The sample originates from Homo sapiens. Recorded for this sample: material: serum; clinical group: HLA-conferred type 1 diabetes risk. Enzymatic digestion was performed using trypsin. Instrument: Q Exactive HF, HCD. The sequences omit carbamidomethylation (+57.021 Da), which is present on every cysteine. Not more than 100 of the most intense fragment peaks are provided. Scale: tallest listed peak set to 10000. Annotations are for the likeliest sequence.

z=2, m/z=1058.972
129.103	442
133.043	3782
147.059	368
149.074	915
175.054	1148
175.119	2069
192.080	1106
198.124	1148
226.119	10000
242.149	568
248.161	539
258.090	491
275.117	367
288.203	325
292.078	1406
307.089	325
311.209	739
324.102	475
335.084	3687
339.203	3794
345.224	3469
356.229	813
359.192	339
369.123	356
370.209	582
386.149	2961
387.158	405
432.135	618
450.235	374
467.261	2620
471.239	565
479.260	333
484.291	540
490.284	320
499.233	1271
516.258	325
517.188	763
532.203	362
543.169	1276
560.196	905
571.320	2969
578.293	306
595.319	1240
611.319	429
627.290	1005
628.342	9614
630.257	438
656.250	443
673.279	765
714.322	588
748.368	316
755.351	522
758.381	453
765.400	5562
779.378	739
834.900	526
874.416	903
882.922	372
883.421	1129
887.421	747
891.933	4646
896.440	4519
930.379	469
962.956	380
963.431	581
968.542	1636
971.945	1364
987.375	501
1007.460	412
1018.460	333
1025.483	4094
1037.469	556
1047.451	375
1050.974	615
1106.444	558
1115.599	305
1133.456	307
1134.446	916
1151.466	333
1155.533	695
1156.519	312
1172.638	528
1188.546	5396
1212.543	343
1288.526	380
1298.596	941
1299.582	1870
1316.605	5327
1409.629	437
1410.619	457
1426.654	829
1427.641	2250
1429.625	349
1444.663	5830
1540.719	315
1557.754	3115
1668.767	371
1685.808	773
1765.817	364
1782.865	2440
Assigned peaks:
175.119,y1
288.203,y2
345.224,y3
571.320,y5
628.342,y6
765.400,y7
896.440,y8
1025.483,y9
1188.546,y10
1316.605,y11
1444.663,y12
1557.754,y13
779.378,y13^2+
1685.808,y14
1782.865,y15
891.933,y15^2+
971.945,y16^2+
175.054,b1
335.084,b2
432.135,b3
560.196,b4
673.279,b5
611.319,y6-17
748.368,y7-17
1298.596,y11-18
1299.582,y11-17
1426.654,y12-18
1427.641,y12-17
714.322,y12-17^2+
1540.719,y13-17
1668.767,y14-17
834.900,y14-17^2+
882.922,y15-18^2+
883.421,y15-17^2+
963.431,y16-17^2+
543.169,b4-17
656.250,b5-17
147.059,a1
307.089,a2
532.203,a4
198.124,PQ-28 internal
226.119,PQ internal
242.149,QL internal
258.090,CP internal
339.203,PQL internal
370.209,QLQ internal
386.149,CPQ internal
467.261,PQLQ internal
499.233,CPQL internal
595.319,PQLQQ internal
758.381,PQLQQY internal
133.043,imm. C(cam)
Peptide candidates:
1. (carb)-MCPQLQQYEMHGPEGLR: strong
Cleavages seen: 15 of 16; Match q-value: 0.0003; Species: Homo sapiens; Order not shown by the fragments: P13-E14